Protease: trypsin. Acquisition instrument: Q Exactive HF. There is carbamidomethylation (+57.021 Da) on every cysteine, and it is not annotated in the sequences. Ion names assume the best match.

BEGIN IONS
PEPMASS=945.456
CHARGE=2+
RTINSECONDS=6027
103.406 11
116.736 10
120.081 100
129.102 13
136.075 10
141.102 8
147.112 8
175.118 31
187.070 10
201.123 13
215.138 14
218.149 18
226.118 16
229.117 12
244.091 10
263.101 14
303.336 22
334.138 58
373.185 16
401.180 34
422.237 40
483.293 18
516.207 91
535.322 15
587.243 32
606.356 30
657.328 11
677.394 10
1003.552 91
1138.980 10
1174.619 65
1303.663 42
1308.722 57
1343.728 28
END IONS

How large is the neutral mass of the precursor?
1888.897 Da, obtained as 2 × (m/z − 1.00728).

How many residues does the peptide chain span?
Number of residues: 19.

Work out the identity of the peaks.
y1 147.112
y2 218.149
y4 422.237
y5 535.322
y6 606.356
y7 677.394
y10 1003.552
y12 1174.619
y13 1303.663
b4 401.180
b5 516.207
b6 587.243
y1-H2O 129.102
y2-NH3 201.123
a3 226.118
a4 373.185
int DA 187.070
int FD 263.101
int AFD 334.138
immonium F 120.081

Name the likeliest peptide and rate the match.
(pyro)-QAAFDAEGNPTQAALGFAK
Confidence in the match: almost certain
Not ruled out: n/a

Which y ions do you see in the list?
y1, y2, y4, y5, y6, y7, y10, y12 and y13.

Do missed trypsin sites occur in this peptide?
None were missed.